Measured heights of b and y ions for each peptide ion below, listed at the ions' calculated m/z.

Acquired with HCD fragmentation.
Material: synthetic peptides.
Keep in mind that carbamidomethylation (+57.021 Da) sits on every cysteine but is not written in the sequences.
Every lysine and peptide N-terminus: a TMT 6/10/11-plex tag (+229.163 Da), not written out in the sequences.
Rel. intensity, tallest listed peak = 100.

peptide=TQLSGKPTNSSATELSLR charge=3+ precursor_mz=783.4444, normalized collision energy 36
175.1190  100 [y1];
288.2030  9 [y2];
331.2179  26 [b1];
459.2765  22 [b2];
488.3191  24 [y4];
537.3396  67 [b6^2];
572.3605  13 [b3];
636.3898  30 [b8^2];
659.3926  17 [b4];
693.4113  22 [b9^2];
716.4140  11 [b5];
718.4094  11 [y6];
780.4433  11 [b11^2];
845.4703  17 [y14^2];
866.4857  24 [b13^2];
876.4785  24 [y8];
888.9863  24 [y15^2];
931.0070  41 [b14^2];
945.5283  20 [y16^2];
963.5106  20 [y9];
987.5490  22 [b15^2];
1009.5576  15 [y17^2];
1031.0651  22 [b16^2];
1077.5535  26 [y10];
1275.6539  61 [y12]

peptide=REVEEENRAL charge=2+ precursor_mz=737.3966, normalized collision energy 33
359.2401  6 [y3];
386.2713  26 [b1];
473.2831  82 [y4];
515.3139  15 [b2];
602.3256  29 [y5];
636.3307  100 [b8^2];
671.8492  34 [b9^2];
731.3682  37 [y6];
743.4249  32 [b4];
872.4675  29 [b5];
959.4792  9 [y8];
1001.5101  48 [b6];
1088.5219  26 [y9];
1115.5530  9 [b7]

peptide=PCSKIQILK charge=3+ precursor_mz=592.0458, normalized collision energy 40
376.2757  100 [y1];
466.2754  37 [b4^2];
487.2536  14 [b2];
489.3598  69 [y2];
522.8174  28 [b5^2];
574.2856  11 [b3];
586.8467  93 [b6^2];
600.9258  9 [y6^2];
602.4438  40 [y3];
643.3887  37 [b7^2];
644.4418  12 [y7^2];
699.9308  22 [b8^2];
724.4572  13 [y8^2];
730.5024  43 [y4];
843.5865  27 [y5];
931.5435  10 [b4];
1044.6276  6 [b5];
1172.6862  10 [b6];
1285.7703  4 [b7];
1287.8765  3 [y7];
1398.8544  2 [b8];
1447.9071  5 [y8]

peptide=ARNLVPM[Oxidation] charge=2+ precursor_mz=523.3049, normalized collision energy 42
166.0532  39 [y1];
263.1060  94 [y2];
301.2073  7 [b1];
342.7213  100 [b4^2];
392.2556  61 [b5^2];
440.7820  20 [b6^2];
457.3084  9 [b2];
571.3514  14 [b3];
684.4354  50 [b4];
783.5038  44 [b5]

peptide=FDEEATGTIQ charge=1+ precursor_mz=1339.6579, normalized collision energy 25
260.1605  1 [y2];
377.2386  9 [b1];
492.2656  36 [b2];
519.2773  3 [y5];
590.3144  1 [y6];
621.3082  20 [b3];
719.3570  1 [y7];
750.3508  49 [b4];
821.3879  55 [b5];
922.4355  54 [b6];
979.4570  27 [b7];
1080.5046  71 [b8];
1193.5887  100 [b9]